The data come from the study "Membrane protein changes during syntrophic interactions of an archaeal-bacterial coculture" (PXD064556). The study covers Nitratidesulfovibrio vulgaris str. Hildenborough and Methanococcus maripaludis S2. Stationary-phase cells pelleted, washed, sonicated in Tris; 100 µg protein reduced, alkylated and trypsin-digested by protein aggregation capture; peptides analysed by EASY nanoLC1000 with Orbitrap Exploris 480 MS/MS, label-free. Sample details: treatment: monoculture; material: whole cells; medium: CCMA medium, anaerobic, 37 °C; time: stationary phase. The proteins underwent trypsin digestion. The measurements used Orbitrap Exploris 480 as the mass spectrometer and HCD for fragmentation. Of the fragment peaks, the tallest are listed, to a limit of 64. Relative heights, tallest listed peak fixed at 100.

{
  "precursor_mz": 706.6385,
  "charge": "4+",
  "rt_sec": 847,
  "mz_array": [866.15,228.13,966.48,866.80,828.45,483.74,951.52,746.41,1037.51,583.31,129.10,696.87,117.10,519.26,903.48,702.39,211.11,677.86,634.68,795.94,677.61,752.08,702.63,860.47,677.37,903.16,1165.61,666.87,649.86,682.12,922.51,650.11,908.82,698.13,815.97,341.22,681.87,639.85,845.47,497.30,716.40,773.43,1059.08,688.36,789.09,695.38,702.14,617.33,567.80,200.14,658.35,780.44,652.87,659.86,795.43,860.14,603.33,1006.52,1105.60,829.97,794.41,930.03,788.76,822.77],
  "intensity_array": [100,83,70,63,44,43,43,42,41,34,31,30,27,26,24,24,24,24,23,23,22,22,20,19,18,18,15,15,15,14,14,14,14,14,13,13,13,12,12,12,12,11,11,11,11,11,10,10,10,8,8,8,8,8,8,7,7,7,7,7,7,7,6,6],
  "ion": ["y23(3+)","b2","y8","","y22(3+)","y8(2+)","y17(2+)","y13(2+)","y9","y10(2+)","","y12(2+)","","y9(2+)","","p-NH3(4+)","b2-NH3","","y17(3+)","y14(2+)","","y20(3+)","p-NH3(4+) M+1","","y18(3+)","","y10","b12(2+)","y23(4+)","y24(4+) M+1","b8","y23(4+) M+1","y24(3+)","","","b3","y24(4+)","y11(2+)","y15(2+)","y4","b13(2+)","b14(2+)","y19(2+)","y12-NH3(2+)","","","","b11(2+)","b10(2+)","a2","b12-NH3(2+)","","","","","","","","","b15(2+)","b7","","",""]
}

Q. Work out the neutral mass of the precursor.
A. First m/z − 1.00728, then × 4: 2822.525 Da.

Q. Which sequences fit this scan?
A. VQLTQHSKPDVVVNIKAPNEEHKGR
Match probability: 99%